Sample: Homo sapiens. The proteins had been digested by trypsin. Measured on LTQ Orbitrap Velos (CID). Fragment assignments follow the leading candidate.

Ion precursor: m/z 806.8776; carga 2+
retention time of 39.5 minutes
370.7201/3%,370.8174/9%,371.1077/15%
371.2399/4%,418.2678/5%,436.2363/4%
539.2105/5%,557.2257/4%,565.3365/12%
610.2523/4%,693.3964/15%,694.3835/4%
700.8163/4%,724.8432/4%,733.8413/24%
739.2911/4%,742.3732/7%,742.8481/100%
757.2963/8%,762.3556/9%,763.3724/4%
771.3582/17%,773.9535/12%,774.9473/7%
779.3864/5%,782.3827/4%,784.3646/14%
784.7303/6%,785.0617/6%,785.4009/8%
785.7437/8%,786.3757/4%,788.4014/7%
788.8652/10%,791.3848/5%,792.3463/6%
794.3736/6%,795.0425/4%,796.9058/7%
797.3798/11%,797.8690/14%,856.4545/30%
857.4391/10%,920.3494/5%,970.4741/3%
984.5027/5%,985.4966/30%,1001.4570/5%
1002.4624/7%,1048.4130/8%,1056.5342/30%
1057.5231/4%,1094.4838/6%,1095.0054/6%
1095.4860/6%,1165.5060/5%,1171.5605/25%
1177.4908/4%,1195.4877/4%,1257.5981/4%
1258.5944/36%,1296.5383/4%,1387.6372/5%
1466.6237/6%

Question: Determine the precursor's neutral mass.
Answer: 1611.741 Da = 2 × (m/z − 1.00728).

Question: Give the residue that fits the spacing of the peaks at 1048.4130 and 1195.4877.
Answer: Difference 147.0747, in line with phenylalanine (F) (residue mass 147.0684).

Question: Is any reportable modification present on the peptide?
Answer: Yes (deamidation on Q8).

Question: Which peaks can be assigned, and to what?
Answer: 418.2678 = y4 | 565.3365 = y5 | 693.3964 = y6 | 856.4545 = y7 | 985.4966 = y8 | 1056.5342 = y9 | 1171.5605 = y10 | 1258.5944 = y11 | 1387.6372 = y12 | 742.8481 = y13^2 | 771.3582 = y14^2 | 557.2257 = b6 | 757.2963 = b8 | 1048.4130 = b10 | 1195.4877 = b11 | 1296.5383 = b12 | 1466.6237 = b14 | 733.8413 = y13-H2O^2 | 762.3556 = y14-H2O^2 | 539.2105 = b6-H2O | 610.2523 = b7-H2O | 739.2911 = b8-H2O | 1177.4908 = b11-H2O | 797.8690 = precursor-H2O^2

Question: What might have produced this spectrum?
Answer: AGPESDAQ[+0.9840]YQFTGIK [secure]

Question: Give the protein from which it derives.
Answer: ATP synthase F(0) complex subunit k, mitochondrial (ATP5MK, Q96IX5), residues 2 to 16.

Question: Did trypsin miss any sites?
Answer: No missed cleavages.